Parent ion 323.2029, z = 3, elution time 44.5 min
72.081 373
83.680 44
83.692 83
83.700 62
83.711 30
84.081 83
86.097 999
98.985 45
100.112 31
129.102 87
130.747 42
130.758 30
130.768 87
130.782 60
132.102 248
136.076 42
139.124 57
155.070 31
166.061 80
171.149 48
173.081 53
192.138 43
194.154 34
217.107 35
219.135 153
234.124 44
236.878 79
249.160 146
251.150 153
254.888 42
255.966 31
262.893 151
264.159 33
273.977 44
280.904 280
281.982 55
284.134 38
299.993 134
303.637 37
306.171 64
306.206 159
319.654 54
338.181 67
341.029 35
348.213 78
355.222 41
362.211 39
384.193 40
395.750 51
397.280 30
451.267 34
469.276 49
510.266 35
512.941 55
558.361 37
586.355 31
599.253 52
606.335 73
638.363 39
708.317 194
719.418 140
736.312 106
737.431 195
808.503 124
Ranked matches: {"IHSTAKVVL": "99%"}
Molecular formula: C44H78N12O12
Calculated mass: 966.5862 Da
Error: +0.7 ppm
Intensity explained: 39%
Cleavages seen: 6 of 8
Order taken from the database: I1-H2, T4-A5
Explained peaks: {"86.097": "imm L/I", "72.081": "imm V", "132.102": "y1", "737.431": "b7", "251.150": "b2", "719.418": "b7-H2O", "84.081": "imm K-NH3", "338.181": "b3", "638.363": "b6", "510.266": "b5"}

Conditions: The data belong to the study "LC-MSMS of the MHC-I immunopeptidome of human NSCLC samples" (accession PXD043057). Source organism: Homo sapiens. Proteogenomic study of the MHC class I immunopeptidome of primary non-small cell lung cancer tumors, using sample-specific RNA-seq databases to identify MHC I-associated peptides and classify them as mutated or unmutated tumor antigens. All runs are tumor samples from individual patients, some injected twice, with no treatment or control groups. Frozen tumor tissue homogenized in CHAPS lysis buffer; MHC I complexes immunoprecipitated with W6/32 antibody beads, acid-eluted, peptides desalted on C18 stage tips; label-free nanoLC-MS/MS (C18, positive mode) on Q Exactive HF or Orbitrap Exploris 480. Conditions of this sample: material: lung tumor tissue; clinical group: non-small cell lung carcinoma; extract: MHC class I immunoprecipitation (W6/32), eluted peptides. Was there a digestion step? No, the peptides were measured without protease treatment.